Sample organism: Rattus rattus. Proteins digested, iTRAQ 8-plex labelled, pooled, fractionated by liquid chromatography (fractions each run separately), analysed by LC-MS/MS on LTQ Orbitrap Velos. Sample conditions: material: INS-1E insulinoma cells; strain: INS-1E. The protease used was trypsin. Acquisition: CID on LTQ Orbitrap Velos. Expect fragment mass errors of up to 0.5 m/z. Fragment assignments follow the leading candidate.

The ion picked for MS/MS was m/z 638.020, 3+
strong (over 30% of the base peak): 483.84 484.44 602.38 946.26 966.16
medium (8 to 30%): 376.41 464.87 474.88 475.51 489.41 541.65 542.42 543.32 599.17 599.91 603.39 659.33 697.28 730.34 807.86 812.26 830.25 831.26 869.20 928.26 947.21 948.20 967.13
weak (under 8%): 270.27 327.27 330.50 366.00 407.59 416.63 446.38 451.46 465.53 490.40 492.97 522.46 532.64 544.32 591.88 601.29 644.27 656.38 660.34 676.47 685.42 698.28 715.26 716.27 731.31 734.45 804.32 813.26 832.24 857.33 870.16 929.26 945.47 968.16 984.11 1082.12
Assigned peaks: none made
Peptide: unassigned
Neutral mass: 1911.038 Da